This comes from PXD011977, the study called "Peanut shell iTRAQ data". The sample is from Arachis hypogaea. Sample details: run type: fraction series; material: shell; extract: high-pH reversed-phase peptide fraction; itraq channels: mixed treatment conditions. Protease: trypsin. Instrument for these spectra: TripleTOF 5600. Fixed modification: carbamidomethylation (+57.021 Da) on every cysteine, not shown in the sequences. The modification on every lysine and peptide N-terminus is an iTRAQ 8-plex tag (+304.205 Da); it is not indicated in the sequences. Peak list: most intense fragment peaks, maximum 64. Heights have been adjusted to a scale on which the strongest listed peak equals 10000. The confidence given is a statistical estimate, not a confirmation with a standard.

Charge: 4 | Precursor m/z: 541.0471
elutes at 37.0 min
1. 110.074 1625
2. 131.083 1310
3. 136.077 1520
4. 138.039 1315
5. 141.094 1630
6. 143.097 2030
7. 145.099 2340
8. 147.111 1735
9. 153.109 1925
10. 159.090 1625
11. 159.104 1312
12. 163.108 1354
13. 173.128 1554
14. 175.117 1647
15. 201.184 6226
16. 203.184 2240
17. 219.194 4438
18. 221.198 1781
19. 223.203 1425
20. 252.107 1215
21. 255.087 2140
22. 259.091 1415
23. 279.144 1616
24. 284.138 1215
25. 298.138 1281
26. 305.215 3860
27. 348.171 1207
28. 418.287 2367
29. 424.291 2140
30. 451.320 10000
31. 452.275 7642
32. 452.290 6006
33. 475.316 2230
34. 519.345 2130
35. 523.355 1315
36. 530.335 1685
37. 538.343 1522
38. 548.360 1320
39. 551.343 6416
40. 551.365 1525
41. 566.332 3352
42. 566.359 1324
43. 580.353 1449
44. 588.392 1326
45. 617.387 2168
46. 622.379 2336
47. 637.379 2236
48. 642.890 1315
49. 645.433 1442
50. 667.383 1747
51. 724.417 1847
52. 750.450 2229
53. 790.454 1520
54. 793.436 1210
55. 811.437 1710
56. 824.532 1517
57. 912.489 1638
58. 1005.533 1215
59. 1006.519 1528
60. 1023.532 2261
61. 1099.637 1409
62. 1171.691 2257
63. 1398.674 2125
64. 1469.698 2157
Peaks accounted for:
y1 +K	451.320
y2 +D	566.332
y3 +A	637.379
y4 +S	724.417
y5 +S	811.437
y6 +T	912.489
b1 +F	452.275
b2 +V	551.343
b3 +A	622.379
b4 +Q	750.450
b7 +GES	1023.532
y5-H2O	793.436
b5-NH3	790.454
b7-H2O	1005.533
b7-NH3	1006.519
a1	424.291
a2	523.355
Sequence: FVAQGESLLTSSADK - firm
Calculated mass: 2160.1888 Da
Mass error: -13.6 ppm
Explained intensity: 35%
Observed mass: 2160.159 Da
Stretches of unproven order: G5-S7